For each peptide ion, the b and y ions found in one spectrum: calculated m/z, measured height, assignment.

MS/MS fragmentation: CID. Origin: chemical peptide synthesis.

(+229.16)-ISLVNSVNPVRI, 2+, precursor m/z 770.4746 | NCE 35
343.254	368	b1
430.286	368	b2
484.324	263	y4
543.370	421	b3
598.367	158	y5
599.351	53	y11^2
642.439	421	b4
697.436	105	y6
704.927	999	b11^2
784.468	158	y7
843.514	263	b6
898.510	473	y8
942.582	263	b7
997.579	473	y9
1056.625	683	b8
1110.663	210	y10
1197.695	946	y11
1252.746	105	b10

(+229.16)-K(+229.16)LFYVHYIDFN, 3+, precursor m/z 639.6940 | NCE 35
280.129	80	y2
505.826	80	b4^2
508.240	519	y4
555.360	280	b5^2
623.889	999	b6^2
705.421	759	b7^2
761.963	519	b8^2
819.476	719	b9^2
893.011	120	b10^2
1109.712	40	b5

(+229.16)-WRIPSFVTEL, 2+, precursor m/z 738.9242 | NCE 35
362.192	10	y3
416.250	20	b1
435.263	20	b5^2
508.798	110	b6^2
558.332	120	b7^2
572.351	70	b2
608.329	200	y5
608.856	100	b8^2
673.377	999	b9^2
685.435	60	b3
695.361	10	y6
792.414	30	y7
869.519	10	b5
905.498	20	y8
1016.588	60	b6
1061.599	30	y9
1115.656	140	b7
1216.704	50	b8

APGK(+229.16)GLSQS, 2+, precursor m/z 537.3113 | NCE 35
169.097	20	b2
226.119	10	b3
234.108	60	y2
292.192	20	b4^2
320.703	20	b5^2
321.140	100	y3
377.245	140	b6^2
420.761	120	b7^2
424.756	180	y6^2
434.225	50	y4
453.266	200	y7^2
484.790	999	b8^2
491.246	80	y5
501.793	899	y8^2
583.377	150	b4
640.398	60	b5
753.482	589	b6
840.514	220	b7
848.504	40	y6
905.525	130	y7
968.573	10	b8

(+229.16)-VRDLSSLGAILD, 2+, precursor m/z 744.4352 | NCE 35
247.129	20	y2
485.340	10	b2
500.803	20	b7^2
529.314	230	b8^2
564.832	919	b9^2
600.367	140	b3
601.356	40	y6
621.374	999	b10^2
677.916	639	b11^2
713.451	20	b4
800.483	20	b5
887.515	20	b6
888.504	30	y9
1000.599	50	b7
1057.620	40	b8
1128.657	220	b9
1241.741	110	b10

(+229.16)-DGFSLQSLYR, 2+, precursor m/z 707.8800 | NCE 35
338.182	20	y2
345.197	599	b1
402.219	40	b2
451.266	20	y3
538.298	40	y4
549.287	60	b3
636.319	110	b4
666.357	30	y5
749.403	100	b5
779.441	40	y6
866.473	80	y7
877.462	120	b6
964.494	100	b7
1013.541	30	y8
1070.563	999	y9
1077.578	110	b8
1240.641	90	b9

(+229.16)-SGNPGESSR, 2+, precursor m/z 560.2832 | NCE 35
175.119	110	y1
262.151	60	y2
268.127	10	y5^2
316.654	20	y6^2
317.202	90	b1
349.183	609	y3
374.224	70	b2
478.226	30	y4
488.267	819	b3
535.247	60	y5
585.319	30	b4
632.300	330	y6
642.341	170	b5
746.343	70	y7
771.383	999	b6
803.364	220	y8
858.415	180	b7
945.448	190	b8

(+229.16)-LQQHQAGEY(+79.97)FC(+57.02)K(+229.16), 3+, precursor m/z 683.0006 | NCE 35
342.191	10	y3^2
343.254	60	b1
368.719	110	b4^2
376.276	350	y1
432.748	999	b5^2
463.706	20	y4^2
468.267	699	b6^2
471.313	100	b2
496.777	290	b7^2
528.227	20	y5^2
536.306	410	y2
556.738	100	y6^2
561.299	569	b8^2
592.256	160	y7^2
599.371	270	b3
656.286	110	y8^2
724.815	30	y9^2
736.430	400	b4
756.348	180	b10^2
836.363	110	b11^2
852.874	40	y11^2
864.489	160	b5
926.404	230	y4
935.526	120	b6
992.547	30	b7
1055.447	50	y5
1112.469	300	y6
1121.590	10	b8
1183.506	200	y7

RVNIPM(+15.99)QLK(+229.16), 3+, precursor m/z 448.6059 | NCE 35
245.184	40	y2^2
290.682	70	b5^2
309.213	50	y3^2
364.200	190	b6^2
370.220	30	b3
376.276	999	y1
382.731	10	y4^2
428.229	460	b7^2
431.257	639	y5^2
483.304	589	b4
484.771	729	b8^2
487.799	50	y6^2
489.360	190	y2
544.820	20	y7^2
580.357	10	b5
594.355	40	y8^2
617.418	120	y3
727.392	50	b6
764.454	20	y4
855.451	60	b7

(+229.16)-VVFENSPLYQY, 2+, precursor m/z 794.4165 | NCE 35
310.140	264	y2
329.239	44	b1
428.307	176	b2
473.203	162	y3
575.375	118	b3
683.340	529	y5
704.418	323	b4
770.372	88	y6
818.461	176	b5
884.415	44	y7
905.493	999	b6
1013.457	59	y8
1115.630	999	b8
1160.526	88	y9
1259.594	29	y10
1278.693	925	b9